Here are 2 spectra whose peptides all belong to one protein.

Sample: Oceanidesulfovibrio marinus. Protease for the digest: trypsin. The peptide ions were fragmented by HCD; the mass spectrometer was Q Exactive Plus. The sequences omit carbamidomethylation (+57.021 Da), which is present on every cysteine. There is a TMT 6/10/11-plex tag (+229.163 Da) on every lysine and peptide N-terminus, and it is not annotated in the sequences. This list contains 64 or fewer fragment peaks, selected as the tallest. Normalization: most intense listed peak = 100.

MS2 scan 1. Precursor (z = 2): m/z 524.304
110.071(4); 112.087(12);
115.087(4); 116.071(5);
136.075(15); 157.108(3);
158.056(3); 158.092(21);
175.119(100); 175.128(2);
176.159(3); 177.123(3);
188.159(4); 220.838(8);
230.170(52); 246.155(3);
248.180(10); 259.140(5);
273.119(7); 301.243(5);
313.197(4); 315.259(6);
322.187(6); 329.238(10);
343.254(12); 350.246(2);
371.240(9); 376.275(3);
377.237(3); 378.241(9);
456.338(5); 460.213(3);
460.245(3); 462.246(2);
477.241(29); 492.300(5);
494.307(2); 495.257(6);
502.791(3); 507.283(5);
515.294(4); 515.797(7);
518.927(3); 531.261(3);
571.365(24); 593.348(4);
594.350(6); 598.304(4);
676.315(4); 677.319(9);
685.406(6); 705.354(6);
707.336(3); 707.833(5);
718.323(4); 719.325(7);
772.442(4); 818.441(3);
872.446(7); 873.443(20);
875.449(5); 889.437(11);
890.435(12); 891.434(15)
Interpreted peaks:
175.119 → y1 +R
477.241 → y4 +NST
705.354 → y6 +ID
343.254 → b1 +I
456.338 → b2 +I
571.365 → b3 +D
685.406 → b4 +N
772.442 → b5 +S
157.108 → y1-H2O
158.092 → y1-NH3
259.140 → y2-NH3
460.213 → y4-NH3
315.259 → a1
515.294 → p-H2O++
112.087 → imm R-NH3
230.170 → tag ion
Proposed sequence: IIDNSTR, probability 99%

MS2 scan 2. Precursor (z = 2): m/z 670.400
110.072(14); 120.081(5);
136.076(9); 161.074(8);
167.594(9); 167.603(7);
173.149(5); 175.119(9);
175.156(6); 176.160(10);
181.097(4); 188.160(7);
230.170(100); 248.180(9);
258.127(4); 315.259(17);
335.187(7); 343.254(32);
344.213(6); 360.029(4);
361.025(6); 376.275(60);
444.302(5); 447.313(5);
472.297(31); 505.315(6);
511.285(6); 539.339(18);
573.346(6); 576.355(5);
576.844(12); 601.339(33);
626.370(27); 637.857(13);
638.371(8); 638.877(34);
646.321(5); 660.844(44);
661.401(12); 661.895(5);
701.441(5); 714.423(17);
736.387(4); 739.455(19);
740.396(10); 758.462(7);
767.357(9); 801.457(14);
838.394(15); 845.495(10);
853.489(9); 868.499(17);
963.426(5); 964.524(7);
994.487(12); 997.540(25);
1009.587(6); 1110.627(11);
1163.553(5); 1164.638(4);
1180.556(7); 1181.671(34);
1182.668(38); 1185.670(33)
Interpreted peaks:
376.275 → y1 +K
539.339 → y2 +Y
626.370 → y3 +S
739.455 → y4 +L
868.499 → y5 +E
997.540 → y6 +E
343.254 → b1 +L
472.297 → b2 +E
601.339 → b3 +E
714.423 → b4 +L
801.457 → b5 +S
964.524 → b6 +Y
315.259 → a1
444.302 → a2
573.346 → a3
136.076 → imm Y
230.170 → tag ion
Proposed sequence: LEELSYK, probability 99%

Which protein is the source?
diguanylate cyclase (DQK91_20835, A0A6P1ZAX4).

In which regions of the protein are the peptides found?
LEELSYK (116-122), IIDNSTR (187-193).

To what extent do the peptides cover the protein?
5% coverage, from 14 of 310 residues.